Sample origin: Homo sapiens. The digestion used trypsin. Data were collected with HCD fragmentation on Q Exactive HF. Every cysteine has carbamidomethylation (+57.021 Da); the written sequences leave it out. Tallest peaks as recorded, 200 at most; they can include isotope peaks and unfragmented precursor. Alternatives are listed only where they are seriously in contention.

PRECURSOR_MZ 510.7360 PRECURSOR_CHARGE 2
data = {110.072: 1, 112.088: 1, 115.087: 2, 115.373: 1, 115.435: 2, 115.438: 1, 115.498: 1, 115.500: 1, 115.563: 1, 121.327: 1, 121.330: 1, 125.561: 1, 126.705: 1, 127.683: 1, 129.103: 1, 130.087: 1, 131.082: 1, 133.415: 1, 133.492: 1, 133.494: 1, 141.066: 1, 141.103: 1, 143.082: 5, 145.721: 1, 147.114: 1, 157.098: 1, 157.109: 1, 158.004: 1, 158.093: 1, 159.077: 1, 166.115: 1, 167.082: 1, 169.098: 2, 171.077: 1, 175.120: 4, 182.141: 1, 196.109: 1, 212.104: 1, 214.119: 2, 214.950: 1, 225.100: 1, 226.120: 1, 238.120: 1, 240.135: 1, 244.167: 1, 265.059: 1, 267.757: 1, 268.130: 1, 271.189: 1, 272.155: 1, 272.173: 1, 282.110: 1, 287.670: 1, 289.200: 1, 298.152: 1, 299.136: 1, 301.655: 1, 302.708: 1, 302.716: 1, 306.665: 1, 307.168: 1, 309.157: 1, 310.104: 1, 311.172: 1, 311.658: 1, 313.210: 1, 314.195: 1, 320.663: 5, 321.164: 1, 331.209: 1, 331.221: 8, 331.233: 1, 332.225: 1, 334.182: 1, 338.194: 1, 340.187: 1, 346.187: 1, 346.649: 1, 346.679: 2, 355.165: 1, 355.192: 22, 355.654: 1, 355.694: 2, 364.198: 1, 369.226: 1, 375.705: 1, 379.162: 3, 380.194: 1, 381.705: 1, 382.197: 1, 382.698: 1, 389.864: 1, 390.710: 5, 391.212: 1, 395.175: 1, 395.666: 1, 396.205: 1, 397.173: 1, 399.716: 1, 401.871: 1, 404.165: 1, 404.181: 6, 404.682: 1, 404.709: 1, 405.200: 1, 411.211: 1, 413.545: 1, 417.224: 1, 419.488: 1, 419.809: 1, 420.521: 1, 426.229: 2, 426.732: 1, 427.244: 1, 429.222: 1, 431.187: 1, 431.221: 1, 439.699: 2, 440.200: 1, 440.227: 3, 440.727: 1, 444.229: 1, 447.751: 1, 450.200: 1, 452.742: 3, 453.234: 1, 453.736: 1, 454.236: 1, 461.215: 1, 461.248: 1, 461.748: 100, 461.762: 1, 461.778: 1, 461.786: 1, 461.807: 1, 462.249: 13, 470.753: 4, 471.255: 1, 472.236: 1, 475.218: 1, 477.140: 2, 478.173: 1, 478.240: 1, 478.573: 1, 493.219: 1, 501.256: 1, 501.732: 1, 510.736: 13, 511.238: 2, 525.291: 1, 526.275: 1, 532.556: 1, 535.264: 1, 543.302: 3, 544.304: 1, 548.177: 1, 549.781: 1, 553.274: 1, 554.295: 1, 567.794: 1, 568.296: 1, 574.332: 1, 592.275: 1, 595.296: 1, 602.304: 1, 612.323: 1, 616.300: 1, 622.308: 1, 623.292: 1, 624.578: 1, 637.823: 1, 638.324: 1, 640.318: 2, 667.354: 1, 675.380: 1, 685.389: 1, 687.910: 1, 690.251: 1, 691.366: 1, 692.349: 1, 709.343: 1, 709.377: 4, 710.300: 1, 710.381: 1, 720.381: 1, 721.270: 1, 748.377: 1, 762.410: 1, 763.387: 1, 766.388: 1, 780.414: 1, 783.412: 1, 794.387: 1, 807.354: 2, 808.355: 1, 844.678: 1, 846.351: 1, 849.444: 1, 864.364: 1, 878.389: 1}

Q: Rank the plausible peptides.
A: AAAPS(+79.97)PDRR (prob. 99%)

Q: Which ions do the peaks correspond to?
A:
175.120  y1
331.221  y2
543.302  y4
272.155  y4^2
710.300  y5
355.654  y5^2
807.354  y6
404.181  y6^2
878.389  y7
439.699  y7^2
475.218  y8^2
143.082  b2
214.119  b3
311.172  b4
478.173  b5
690.251  b7
846.351  b8
157.109  y1-H2O
158.093  y1-NH3
313.210  y2-H2O
314.195  y2-NH3
429.222  y3-NH3
525.291  y4-H2O
526.275  y4-NH3
612.323  y5-H3PO4
306.665  y5-H3PO4^2
346.649  y5-H2O^2
709.377  y6-H3PO4
355.192  y6-H3PO4^2
395.175  y6-H2O^2
395.666  y6-NH3^2
780.414  y7-H3PO4
390.710  y7-H3PO4^2
431.187  y7-NH3^2
426.229  y8-H3PO4^2
196.109  b3-H2O
380.194  b5-H3PO4
592.275  b7-H3PO4
748.377  b8-H3PO4
115.087  a2
461.748  p-H3PO4^2
501.732  p-H2O^2
510.736  p^2
141.103  int. AP-CO
169.098  int. AP
240.135  int. AAP
265.059  int. PS(+79.97)
477.140  int. PS(+79.97)PD
112.088  immonium R-NH3
307.168  y5-H3PO4^2+i
332.225  y2+i
355.694  y6-H3PO4^2+i
391.212  y7-H3PO4^2+i
404.682  y6^2+i
426.732  y8-H3PO4^2+i
440.200  y7^2+i
511.238  p^2+i
544.304  y4+i
710.381  y6-H3PO4+i
808.355  y6+i